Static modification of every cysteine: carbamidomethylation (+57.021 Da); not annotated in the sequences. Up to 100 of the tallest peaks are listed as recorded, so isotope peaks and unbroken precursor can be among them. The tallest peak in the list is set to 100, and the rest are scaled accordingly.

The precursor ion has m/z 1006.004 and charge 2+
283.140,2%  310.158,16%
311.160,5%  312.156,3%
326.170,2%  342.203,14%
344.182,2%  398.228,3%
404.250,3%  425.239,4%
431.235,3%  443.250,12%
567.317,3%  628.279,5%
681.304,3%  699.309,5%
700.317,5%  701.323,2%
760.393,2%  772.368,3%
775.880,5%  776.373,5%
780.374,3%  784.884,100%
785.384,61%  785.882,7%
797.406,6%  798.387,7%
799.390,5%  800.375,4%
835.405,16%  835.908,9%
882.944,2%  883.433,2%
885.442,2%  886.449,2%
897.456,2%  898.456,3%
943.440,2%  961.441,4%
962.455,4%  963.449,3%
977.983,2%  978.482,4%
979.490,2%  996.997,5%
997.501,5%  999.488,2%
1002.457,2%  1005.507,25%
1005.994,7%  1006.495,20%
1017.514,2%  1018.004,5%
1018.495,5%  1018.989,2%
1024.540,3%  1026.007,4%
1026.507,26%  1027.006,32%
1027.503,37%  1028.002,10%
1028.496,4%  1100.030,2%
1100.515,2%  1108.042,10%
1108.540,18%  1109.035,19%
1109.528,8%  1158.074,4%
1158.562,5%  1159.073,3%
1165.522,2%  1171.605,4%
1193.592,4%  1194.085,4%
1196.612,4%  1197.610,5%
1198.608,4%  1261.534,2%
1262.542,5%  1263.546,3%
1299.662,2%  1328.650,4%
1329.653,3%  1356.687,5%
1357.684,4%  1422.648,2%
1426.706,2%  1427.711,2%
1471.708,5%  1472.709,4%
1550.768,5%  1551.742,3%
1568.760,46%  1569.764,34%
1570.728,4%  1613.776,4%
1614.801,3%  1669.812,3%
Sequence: VELTPN(+0.98)GQFNITEYGTVK - firm
PTMs: deamidation on N6 | Chemical formula: C90H139N21O31
Ion assignments:
int ELT-H2O: 326.170
b3: 342.203
int ELT: 344.182
y4: 404.250
b4-H2O: 425.239
b4: 443.250
y5: 567.317
y14-H2O 2+: 775.880
y7-NH3: 780.374
y14 2+: 784.884
y14 2+ isotope: 785.384
y14 2+ 2nd isotope: 785.882
y7: 797.406
y15 2+: 835.405
y15 2+ isotope: 835.908
y16-H2O 2+: 882.944
y16-NH3 2+: 883.433
p-H2O 2+: 996.997
p-H2O 2+ isotope: 997.501
y9: 1024.540
y10: 1171.605
b11-H2O: 1196.612
b11-H2O isotope: 1197.610
b11-H2O 2nd isotope: 1198.608
y11: 1299.662
y12: 1356.687
y12 isotope: 1357.684
b13-H2O: 1426.706
b13-H2O isotope: 1427.711
y13: 1471.708
y13 isotope: 1472.709
y14-H2O: 1550.768
y14-NH3: 1551.742
y14: 1568.760
y14 isotope: 1569.764
y15: 1669.812

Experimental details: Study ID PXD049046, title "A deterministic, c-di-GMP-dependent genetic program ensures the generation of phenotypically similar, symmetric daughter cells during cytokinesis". Sample source (organism): Myxococcus xanthus. Recorded for this sample: material: cells; treatment: biotin 100 µM and cephalexin 35 µg/ml; time: 4 h; medium: 1% CTT liquid medium; extract: streptavidin enrichment of biotinylated proteins, on-bead tryptic digest. Proteins were cut into peptides with trypsin. Instrument = Orbitrap Exploris 480; fragmentation = HCD.